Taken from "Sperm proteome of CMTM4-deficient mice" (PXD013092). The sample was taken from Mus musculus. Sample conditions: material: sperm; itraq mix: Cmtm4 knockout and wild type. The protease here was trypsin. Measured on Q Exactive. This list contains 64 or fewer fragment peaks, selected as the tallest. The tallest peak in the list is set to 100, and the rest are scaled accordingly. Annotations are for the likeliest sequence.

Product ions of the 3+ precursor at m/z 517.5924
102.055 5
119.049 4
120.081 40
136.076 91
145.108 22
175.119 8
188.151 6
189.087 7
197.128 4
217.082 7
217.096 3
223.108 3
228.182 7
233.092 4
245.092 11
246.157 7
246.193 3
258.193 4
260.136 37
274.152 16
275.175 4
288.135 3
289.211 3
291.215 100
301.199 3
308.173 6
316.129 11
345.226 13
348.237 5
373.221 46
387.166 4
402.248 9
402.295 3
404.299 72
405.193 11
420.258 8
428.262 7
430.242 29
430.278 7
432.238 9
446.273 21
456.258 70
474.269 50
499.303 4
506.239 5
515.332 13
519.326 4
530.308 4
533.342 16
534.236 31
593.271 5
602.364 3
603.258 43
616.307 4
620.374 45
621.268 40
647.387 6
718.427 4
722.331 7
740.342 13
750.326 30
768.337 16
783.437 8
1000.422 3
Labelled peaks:
102.055	imm. E
120.081	imm. F
136.076	imm. Y
145.108	cleaved tag
189.087	internal-ES-CO
217.082	internal-ES
246.157	a(1)+
274.152	b(1)+
291.215	y(1)+
404.299	y(2)+
405.193	b(2)+
506.239	a(3)+
515.332	y(3)-H2O+
533.342	y(3)+
534.236	b(3)+
593.271	a(4)+
602.364	y(4)-H2O+
603.258	b(4)-H2O+
620.374	y(4)+
621.268	b(4)+
740.342	a(5)+
750.326	b(5)-H2O+
768.337	b(5)+
783.437	y(5)+
1000.422	b(7)-H2O+
Best match: [+144.1021]-EMESFYSELK[+144.1021]
Chance of being right: 0.99
Formula: C64[13C]6H107N13[15N]2O22S | Monoisotopic mass: 1549.7578 Da | Mass error: -1.6 ppm | Matched intensity: 60% | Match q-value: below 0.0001 | Source protein: Tektin-2 (Tekt2, Q922G7) | Position in protein: 271-280 | Species: Mus musculus | Order not shown by the fragments: none